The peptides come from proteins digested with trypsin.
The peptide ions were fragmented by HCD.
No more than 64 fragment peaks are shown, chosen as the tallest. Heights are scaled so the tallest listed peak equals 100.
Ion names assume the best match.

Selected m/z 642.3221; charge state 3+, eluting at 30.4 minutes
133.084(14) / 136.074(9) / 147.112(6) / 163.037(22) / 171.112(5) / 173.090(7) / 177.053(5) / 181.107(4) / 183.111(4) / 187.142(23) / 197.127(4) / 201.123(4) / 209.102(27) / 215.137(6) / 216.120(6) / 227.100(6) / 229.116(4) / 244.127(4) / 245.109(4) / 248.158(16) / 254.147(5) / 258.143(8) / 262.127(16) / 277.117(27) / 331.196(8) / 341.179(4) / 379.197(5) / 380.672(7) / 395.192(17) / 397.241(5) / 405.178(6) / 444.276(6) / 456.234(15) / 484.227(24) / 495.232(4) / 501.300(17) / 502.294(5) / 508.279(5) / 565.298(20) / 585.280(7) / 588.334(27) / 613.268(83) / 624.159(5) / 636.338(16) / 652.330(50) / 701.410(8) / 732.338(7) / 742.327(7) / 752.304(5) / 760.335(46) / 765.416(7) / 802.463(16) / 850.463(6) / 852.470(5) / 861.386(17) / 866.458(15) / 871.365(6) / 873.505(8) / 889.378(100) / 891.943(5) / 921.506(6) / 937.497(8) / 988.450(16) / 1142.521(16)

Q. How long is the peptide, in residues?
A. Number of residues: 18.

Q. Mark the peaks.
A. 147.112 is y1; 248.158 is y2; 395.192 is y3; 508.279 is y4; 565.298 is y5; 652.330 is y6; 765.416 is y7; 866.458 is y8; 937.497 is y9; 209.102 is b2; 484.227 is b5; 613.268 is b6; 760.335 is b7; 380.672 is b7(2+); 889.378 is b8; 988.450 is b9; 331.196 is y3-64; 444.276 is y4-64; 501.300 is y5-64; 588.334 is y6-64; 701.410 is y7-64; 802.463 is y8-64; 262.127 is b3-18; 742.327 is b7-18; 871.365 is b8-18; 1142.521 is b11-18; 181.107 is a2; 456.234 is a5; 732.338 is a7; 861.386 is a8; 171.112 is int(VA); 173.090 is int(AT); 183.111 is int(IS-18); 187.142 is int(TI-28); 197.127 is int(TI-18); 201.123 is int(IS); 215.137 is int(TI); 229.116 is int(EV); 258.143 is int(ISG); 277.117 is int(FE); 405.178 is int(AGFE)

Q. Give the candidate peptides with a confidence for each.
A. HAAGFEFEVATISGLM(+15.99)TK 0.99

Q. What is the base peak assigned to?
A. The ion b8 gives the peak at m/z 889.378; it corresponds to the first 8 residues (HAAGFEFE), charge 1+.

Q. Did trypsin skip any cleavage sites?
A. No, none.

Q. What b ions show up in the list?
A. b2, b5, b6, b7, b8 and b9.

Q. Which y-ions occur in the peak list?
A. y1, y2, y3, y4, y5, y6, y7, y8 and y9.